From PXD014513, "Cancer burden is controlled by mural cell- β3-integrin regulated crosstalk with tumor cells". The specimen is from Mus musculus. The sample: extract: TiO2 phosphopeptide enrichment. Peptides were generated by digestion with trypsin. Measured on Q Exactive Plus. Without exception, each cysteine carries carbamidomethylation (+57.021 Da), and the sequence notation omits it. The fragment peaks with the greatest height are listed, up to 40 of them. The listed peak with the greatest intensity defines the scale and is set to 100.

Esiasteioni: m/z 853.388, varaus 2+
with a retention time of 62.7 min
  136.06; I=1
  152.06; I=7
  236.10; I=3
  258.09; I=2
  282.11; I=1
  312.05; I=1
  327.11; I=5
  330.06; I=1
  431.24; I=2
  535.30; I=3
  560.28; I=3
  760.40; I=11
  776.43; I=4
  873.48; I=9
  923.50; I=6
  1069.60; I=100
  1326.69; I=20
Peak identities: 431.24 y3 +HFK; 560.28 y4 +E; 760.40 y6 +TV; 873.48 y7 +I; 1069.60 y9 +PV; 535.30 y9^2+; 1326.69 y11 +PC; 282.11 b3-H3PO4; 258.09 int PC
What it could be: {"DPS[+79.9663]PCPVITVEHFK": "90%"}
Modifications: phosphorylation on S3
Theoretical neutral mass: 1704.7583 Da
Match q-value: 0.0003
Residues the ladder does not order: D1-S3, P4-C5, P6-V7, T9-V10, H12-K14